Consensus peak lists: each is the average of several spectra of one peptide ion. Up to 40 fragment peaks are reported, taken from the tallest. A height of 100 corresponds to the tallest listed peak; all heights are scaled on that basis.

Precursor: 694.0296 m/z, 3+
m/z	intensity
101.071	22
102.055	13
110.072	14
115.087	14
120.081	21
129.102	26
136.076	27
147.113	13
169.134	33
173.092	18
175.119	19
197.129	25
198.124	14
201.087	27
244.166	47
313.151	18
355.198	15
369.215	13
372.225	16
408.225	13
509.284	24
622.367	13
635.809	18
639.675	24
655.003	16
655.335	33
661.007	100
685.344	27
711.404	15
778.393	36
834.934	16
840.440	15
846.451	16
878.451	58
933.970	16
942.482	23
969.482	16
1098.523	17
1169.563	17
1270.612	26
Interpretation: VPQSISVVTAEEM(ox)ALHQPK
Match confidence: 0.99
Alternative assignments: none close
Formula: C90H150N24O30S; Calculated mass: 2079.0670 Da; Bond coverage: 16 of 18; From protein: Ferrichrome outer membrane transporter/phage receptor (fhuA, P06971); Location: 79-97; Protein's organism: Escherichia coli
Fragment assignments: 147.113 (y1); 244.166 (y2); 372.225 (y3); 509.284 (y4); 622.367 (y5); 840.440 (y7); 969.482 (y8); 1098.523 (y9); 1169.563 (y10); 1270.612 (y11); 635.809 (y11++); 685.344 (y12++); 778.393 (y14++); 834.934 (y15++); 878.451 (y16++); 942.482 (y17++); 661.007 (y18+++); 197.129 (b2); 711.404 (b7); 129.102 (y1-H2O); 355.198 (y3-NH3); 846.451 (y16-CH4SO++); 933.970 (y17-NH3++); 169.134 (a2); 173.092 (int. TA); 201.087 (int. AE); 313.151 (int. PQS); 101.071 (imm. Q); 102.055 (imm. E); 110.072 (imm. H)

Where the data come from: The biological source of the sample is Escherichia coli. These are HCD spectra.